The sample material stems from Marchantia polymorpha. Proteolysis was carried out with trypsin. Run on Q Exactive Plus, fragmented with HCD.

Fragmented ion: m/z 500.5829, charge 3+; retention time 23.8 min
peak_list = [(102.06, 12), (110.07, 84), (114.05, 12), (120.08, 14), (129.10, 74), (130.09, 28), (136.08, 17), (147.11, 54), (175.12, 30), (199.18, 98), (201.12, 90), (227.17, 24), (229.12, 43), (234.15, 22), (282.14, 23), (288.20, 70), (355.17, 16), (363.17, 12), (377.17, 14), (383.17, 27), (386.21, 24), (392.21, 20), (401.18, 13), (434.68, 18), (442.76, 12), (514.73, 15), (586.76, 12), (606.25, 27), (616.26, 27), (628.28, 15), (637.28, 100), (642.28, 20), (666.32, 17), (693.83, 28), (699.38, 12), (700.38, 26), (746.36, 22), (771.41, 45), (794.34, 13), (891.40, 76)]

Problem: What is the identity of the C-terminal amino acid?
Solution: Lysine, K.

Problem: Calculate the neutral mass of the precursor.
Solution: It comes to 1498.727 Da, via (m/z − 1.00728) × 3.

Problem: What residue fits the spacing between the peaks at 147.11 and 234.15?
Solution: Between the peaks lies a gap of 87.04, matching serine (S), for which the residue mass is 87.03.

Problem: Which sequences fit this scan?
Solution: LLTGSHPSEADSASK
Reliability: 99%
Alternative assignments: none

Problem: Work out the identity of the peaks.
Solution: {"102.06": "imm E", "110.07": "imm H", "129.10": "y1-H2O", "130.09": "y1-NH3", "147.11": "y1", "199.18": "a2", "227.17": "b2", "234.15": "y2", "383.17": "int(TGSH)", "392.21": "y4", "514.73": "y10++", "586.76": "y12++", "628.28": "y13-H2O++", "637.28": "y13++", "693.83": "y14++", "794.34": "y8", "891.40": "y9"}